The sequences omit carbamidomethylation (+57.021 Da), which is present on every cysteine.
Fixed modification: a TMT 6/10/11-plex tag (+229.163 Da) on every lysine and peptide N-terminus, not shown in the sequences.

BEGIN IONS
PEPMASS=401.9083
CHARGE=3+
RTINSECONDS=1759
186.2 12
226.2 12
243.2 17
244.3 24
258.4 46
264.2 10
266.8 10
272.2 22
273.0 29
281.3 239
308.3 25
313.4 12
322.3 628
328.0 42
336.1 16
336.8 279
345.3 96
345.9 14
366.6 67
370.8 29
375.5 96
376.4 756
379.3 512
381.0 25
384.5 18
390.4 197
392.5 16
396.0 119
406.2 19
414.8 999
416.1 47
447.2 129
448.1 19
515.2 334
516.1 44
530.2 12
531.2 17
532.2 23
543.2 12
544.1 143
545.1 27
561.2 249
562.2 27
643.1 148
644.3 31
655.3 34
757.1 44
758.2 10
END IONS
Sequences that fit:
1. EGVQNAK (near certain)
Modified residues: only the fixed ones
Molecular formula: C46[13C]8H92N12[15N]2O16
Matched intensity: 79%
Bonds covered: 5 of 6
From protein: Hexokinase-1 (Hk1, P17710)
Location: 403-409
Precursor neutral mass: 1202.703 Da
Matched peaks:
y3²⁺	281.3
b4²⁺	322.3
y4²⁺	345.3
y1	376.4
b5²⁺	379.3
prec-H2O³⁺	396.0
b6²⁺	414.8
b2	416.1
y2	447.2
y2 M+1	448.1
b3	515.2
b3 M+1	516.1
y3-NH3	544.1
y3-NH3 M+1	545.1
y3	561.2
y3 M+1	562.2
b4	643.1
b4 M+1	644.3

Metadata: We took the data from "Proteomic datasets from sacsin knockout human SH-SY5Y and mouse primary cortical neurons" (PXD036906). The sample comes from Mus musculus. Protease for the digest: trypsin. Fragmentation was done with CID. MS2 resolution: low (0.5 m/z tolerance).